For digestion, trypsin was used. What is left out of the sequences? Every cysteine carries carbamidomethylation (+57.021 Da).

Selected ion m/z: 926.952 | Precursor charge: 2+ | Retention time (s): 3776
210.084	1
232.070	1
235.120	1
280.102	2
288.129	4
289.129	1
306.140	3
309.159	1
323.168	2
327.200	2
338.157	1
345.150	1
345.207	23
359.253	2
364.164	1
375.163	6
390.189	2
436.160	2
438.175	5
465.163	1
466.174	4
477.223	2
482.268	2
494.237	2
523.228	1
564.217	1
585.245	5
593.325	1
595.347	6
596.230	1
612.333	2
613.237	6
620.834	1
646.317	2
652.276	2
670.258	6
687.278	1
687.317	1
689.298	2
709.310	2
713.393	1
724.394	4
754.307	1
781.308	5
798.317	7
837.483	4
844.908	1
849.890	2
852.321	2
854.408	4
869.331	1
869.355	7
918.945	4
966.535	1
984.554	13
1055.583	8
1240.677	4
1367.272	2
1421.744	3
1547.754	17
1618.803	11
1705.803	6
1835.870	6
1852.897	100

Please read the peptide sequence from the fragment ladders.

The precursor m/z of 926.952 at charge 2+ translates to a neutral mass of 1851.889 Da.

With water plus a proton (19.018) as the starting point, the y ladder from the C-terminus reads:
y ion 345.207: +326.189 = residues not identified by this step
y ion 482.268: +137.061 = H
y ion 595.347: +113.079 = L/I
y ion 724.394: +129.047 = E
y ion 837.483: +113.089 = L/I
y ion 984.554: +147.071 = F
y ion 1055.583: +71.029 = A
y ion 1240.677: +185.094 = a gap that may be A + N, or G + Q (this step gives no order)
y ion 1618.803: +378.126 = residues not identified by this step
Step from the final y ion to the whole peptide (MH+): 234.09 = a gap that may be A + Y, or F + S, or H + P (this step gives no order)

For the b series, read from the N-terminus and start from a proton (1.007):
b ion 306.140: +305.133 = residues not identified by this step
b ion 466.174: +160.034 = C(+57.02)
b ion 613.237: +147.063 = F
b ion 670.258: +57.021 = G
b ion 798.317: +128.059 = Q
b ion 869.355: +71.038 = A

Across the two ladders, b 306.140 to the complement of y 1618.803: 71.04 = A

The steps fix [gap 234.09]ACFGQAFLELH[gap 326.189], where a mass stands for residues that they leave open. Leu and Ile weigh the same, so both are written L.

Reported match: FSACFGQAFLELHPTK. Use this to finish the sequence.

FS weighs 234.100, for the gap of 234.09.
PTK weighs 326.195, for the gap of 326.189.
The peptide's calculated mass is 1851.898 Da.

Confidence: very strong, 99%
Peaks accounted for: 1852.90 = precursor, 345.21 = y3, 1547.75 = y13, 984.55 = y8, 1618.80 = y14, 1055.58 = y9, 798.32 = b7, 869.36 = b8, 595.35 = y5, 613.24 = b5, 670.26 = b6, 1705.80 = y15, 585.25 = a5, 781.31 = b7-17, 438.18 = a4, 1240.68 = y11, 724.39 = y6, 466.17 = b4, 837.48 = y7, 288.13 = b3-18, 306.14 = b3, 612.33 = y11-17^2, 436.16 = internal-ACFG, 482.27 = y4, 327.20 = y3-18, 852.32 = b8-17, 966.54 = y8-18, 844.91 = b15-18^2, 620.83 = y11^2